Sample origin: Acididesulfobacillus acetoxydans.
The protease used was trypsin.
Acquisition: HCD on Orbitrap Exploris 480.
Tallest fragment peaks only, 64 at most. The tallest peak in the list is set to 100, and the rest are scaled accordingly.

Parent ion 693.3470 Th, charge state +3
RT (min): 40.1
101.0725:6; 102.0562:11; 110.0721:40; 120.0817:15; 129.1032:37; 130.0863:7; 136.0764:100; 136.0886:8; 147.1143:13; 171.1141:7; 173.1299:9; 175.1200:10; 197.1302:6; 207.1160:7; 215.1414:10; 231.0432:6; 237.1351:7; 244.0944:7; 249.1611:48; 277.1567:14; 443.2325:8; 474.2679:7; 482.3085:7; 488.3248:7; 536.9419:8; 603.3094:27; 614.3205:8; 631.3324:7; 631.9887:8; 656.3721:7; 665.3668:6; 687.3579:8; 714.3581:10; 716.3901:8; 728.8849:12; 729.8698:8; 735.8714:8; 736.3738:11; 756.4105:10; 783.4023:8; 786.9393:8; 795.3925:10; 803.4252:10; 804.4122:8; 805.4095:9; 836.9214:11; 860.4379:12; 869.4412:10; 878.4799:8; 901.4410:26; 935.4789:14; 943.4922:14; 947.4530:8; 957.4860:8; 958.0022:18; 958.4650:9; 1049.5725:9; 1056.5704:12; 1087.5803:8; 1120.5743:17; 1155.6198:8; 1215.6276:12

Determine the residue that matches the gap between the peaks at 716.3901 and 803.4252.
Spacing 87.0351 -> serine (S), residue mass 87.0320.

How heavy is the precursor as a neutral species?
Using (m/z − 1.00728) × 3, the mass is 2077.019 Da.

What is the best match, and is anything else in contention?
{"YLENMAHVLGM(+15.99)SLEELGR": "almost certain, 98%"}

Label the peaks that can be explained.
175.1200: y1
474.2679: y4
603.3094: y5
716.3901: y6
803.4252: y7
1120.5743: y10
714.3581: y13²⁺
836.9214: y15²⁺
901.4410: y16²⁺
277.1567: b2
943.4922: y9-CH4SO
1056.5704: y10-CH4SO
869.4412: y16-CH4SO²⁺
249.1611: a2
171.1141: int. LG
237.1351: int. HV
244.0944: int. EN
102.0562: E immonium
110.0721: H immonium
136.0764: Y immonium